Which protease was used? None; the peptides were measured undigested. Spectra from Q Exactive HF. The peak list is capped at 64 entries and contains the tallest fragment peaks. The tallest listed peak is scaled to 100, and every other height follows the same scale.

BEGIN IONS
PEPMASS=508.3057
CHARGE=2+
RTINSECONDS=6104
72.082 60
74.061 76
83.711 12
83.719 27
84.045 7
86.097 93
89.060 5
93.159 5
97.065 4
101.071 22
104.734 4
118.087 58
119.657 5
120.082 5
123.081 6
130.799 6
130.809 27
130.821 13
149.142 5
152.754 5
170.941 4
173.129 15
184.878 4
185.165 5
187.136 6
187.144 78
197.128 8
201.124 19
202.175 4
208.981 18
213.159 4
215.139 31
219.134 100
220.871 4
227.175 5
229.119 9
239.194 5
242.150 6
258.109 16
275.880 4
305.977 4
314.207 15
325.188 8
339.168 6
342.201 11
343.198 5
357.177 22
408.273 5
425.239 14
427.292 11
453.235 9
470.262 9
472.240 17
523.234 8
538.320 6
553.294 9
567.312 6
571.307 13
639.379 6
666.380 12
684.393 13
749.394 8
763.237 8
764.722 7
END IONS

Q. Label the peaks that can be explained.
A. y(1) at 118.087, y(2) at 219.134, b(2) at 215.139, b(3) at 343.198, b(4) at 472.240, b(5) at 571.307, b(6) at 684.393, y(2)-H2O at 201.124, y(3)-H2O at 314.207, y(4)-H2O at 427.292, b(2)-H2O at 197.128, b(3)-H2O at 325.188, b(5)-H2O at 553.294, b(6)-H2O at 666.380, a(1) at 74.061, a(2) at 187.144, int VL-CO at 185.165, int VL at 213.159, int LL at 227.175, int EV at 229.119, int LQ at 242.150, int QE at 258.109, int QEV-H2O at 339.168, int EVL at 342.201, int QEV at 357.177, int LQEV at 470.262, Imm-V at 72.082, Imm-E-H2O at 84.045, Imm-L/I at 86.097, Imm-Q at 101.071

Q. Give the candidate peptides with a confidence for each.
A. TLQEVLLTV (prob. 99%)

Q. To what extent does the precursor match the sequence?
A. That is an error of +0.7 ppm, since the calculated m/z is 508.3053.

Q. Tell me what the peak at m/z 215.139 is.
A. Assignment for m/z 215.139: b(2), i.e. the first 2 residues (TL), charge 1+.